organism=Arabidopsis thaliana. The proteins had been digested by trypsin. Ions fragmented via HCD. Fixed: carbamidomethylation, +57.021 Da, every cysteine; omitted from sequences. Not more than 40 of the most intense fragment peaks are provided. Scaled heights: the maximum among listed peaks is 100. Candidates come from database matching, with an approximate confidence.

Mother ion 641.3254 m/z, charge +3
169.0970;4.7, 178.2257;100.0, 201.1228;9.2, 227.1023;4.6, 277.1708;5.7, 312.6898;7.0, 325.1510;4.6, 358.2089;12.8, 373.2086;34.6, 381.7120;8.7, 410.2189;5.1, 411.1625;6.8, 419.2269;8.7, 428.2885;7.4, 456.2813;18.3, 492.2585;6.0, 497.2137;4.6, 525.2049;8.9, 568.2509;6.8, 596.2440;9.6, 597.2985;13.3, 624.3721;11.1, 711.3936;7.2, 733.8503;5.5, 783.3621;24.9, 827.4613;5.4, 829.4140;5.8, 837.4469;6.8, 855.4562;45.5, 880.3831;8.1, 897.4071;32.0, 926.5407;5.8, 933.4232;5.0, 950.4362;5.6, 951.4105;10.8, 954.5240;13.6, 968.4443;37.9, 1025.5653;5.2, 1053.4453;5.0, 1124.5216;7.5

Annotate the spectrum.
  373.2086 y3
  597.2985 y5
  783.3621 y7
  897.4071 y8
  968.4443 y9
  733.8503 y15^2+
  456.2813 b4
  277.1708 b5^2+
  624.3721 b6
  312.6898 b6^2+
  855.4562 b9
  954.5240 b10
  1025.5653 b11
  492.2585 y4-H2O
  880.3831 y8-NH3
  950.4362 y9-H2O
  951.4105 y9-NH3
  837.4469 b9-H2O
  419.2269 b9-H2O^2+
  428.2885 a4
  827.4613 a9
  169.0970 int PA
  227.1023 int PE
  411.1625 int GESH

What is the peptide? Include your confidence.
1. KVDLPASSGVANGESHPEK (confident, 99%)

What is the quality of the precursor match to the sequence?
The expected m/z is 641.3253, making the error +0.1 ppm.

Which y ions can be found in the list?
y3, y5, y7, y8, y9 and y15.